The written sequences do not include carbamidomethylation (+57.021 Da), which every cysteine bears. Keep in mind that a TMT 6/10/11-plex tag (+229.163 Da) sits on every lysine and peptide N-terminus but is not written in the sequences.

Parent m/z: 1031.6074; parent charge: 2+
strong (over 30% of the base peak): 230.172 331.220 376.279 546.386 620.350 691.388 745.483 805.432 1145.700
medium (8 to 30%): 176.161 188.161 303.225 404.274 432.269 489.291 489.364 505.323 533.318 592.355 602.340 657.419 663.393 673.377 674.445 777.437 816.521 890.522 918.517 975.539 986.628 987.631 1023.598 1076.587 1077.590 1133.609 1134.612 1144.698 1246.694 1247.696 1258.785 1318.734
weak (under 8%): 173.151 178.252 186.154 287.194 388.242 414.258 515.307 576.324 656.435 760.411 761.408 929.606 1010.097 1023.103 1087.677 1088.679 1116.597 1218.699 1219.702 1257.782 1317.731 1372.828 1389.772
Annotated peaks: y1 (376.28), y2 (489.36), y3 (546.39), y4 (674.45), y5 (745.48), y6 (816.52), y7 (929.61), y8 (986.63), y9 (1087.68), y10 (1144.70), y11 (1257.78), b1 (331.22), b2 (432.27), b3 (533.32), b4 (620.35), b5 (691.39), b6 (805.43), b7 (918.52), b8 (975.54), b9 (1076.59), b10 (1133.61), b11 (1246.69), b12 (1317.73), y4-H2O (656.44), y4-NH3 (657.42), b2-H2O (414.26), b3-H2O (515.31), b4-H2O (602.34), b5-H2O (673.38), a1 (303.23), a2 (404.27), a3 (505.32), a4 (592.36), a5 (663.39), a6 (777.44), a7 (890.52), a11 (1218.70), prec-NH3^2 (1023.10), intact tag (230.17), y8 13C (987.63), prec-NH3^2 13C (1023.60), b9 13C (1077.59), y9 13C (1088.68), b10 13C (1134.61), y10 13C (1145.70), a11 13C (1219.70)
Putative peptide: TTTSANIGTGLAAQGLK
Confidence: 99%
Could also be: none close
Chemical formula: C83[13C]8H158N22[15N]2O29
Intensity explained: 87%
Bonds covered: 16 of 16
Source protein: Septum site-determining protein MinD (Dhaf_4346, B8FUT1)
Protein's organism: Desulfitobacterium hafniense
Residues the ladder does not order: none

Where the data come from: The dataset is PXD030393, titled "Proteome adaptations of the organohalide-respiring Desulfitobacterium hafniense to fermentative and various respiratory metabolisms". Sample species: Desulfitobacterium hafniense DCB-2. Sample conditions: strain: DCB-2; material: cells; extract: OFF-Gel peptide fraction; fraction: 12. Digest: trypsin. How were the spectra acquired? On Orbitrap Fusion Lumos, using HCD.